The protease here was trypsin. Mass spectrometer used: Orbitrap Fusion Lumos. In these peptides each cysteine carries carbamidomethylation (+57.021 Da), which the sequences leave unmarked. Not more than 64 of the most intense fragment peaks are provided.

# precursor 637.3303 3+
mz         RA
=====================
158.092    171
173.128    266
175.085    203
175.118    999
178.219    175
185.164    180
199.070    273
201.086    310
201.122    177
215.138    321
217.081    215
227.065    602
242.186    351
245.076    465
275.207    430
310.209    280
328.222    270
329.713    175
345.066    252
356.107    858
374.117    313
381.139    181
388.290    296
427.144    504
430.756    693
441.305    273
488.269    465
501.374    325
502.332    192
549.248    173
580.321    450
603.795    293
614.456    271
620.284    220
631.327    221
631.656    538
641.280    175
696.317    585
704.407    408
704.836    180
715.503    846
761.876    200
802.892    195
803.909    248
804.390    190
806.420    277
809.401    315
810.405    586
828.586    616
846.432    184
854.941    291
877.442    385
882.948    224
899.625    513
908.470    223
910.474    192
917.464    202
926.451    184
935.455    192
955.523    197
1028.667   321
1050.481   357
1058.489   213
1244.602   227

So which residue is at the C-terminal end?
Residue: arginine (R).

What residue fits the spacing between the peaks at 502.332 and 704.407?
Taking the difference yields 202.075, in agreement with tryptophan (W) with oxidation, residue mass 202.074.

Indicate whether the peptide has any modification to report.
The answer is yes: oxidation on W10.

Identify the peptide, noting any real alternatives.
RFYLPEEDRW[Oxidation]ITLR
Match probability: 90%
Close rivals: none

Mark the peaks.
175.118 is y1, 356.107 is internal-EED-H2O, 430.756 is y6^2+, 696.317 is b10-NH3^2+, 631.656 is prec-NH3^3+, 488.269 is y7^2+, 580.321 is b4, 704.407 is y5, 877.442 is y13^2+, 1050.481 is b8, 374.117 is internal-EED, 603.795 is b9^2+, 310.209 is internal-ITL-H2O, 806.420 is b6, 328.222 is internal-ITL, 803.909 is y12^2+, 631.327 is prec-H2O^3+, 802.892 is b12-H2O^2+, 502.332 is y4, 935.455 is b7, 704.836 is b10^2+, 158.092 is y1-NH3

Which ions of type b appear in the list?
b4, b6, b7, b8, b9 and b10.